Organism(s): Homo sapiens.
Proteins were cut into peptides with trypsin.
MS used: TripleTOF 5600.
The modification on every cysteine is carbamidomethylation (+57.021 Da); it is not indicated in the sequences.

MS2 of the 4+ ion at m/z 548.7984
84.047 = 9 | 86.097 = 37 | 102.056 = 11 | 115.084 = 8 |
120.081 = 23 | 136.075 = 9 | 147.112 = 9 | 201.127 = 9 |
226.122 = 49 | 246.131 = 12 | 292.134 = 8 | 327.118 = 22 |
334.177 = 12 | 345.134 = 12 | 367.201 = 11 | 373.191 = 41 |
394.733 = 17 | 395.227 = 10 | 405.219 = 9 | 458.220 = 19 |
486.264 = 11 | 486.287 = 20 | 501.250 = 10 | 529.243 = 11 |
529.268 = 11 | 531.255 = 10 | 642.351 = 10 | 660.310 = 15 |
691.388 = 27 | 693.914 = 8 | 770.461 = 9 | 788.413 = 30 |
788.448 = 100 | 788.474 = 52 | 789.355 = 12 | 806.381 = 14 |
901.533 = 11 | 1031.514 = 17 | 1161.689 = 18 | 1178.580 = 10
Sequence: LGYAGNTEPQFIIPSCIAIK
Assignment confidence: 90%
Mods: only the fixed ones | Calculated mass: 2191.1347 Da | Taxon: Homo sapiens
Labelled peaks: 84.047 [immonium E-18], 86.097 [immonium L/I], 102.056 [immonium E], 120.081 [immonium F], 136.075 [immonium Y], 147.112 [y1], 226.122 [int(PQ)], 292.134 [int(GYA)], 334.177 [b3], 373.191 [int(PQF)], 394.733 [y7^2], 405.219 [b4], 660.310 [b7-17], 691.388 [y6], 693.914 [y12^2], 788.448 [y7], 789.355 [b8-17], 806.381 [b8], 901.533 [y8], 1031.514 [b10], 1161.689 [y10], 1178.580 [b11]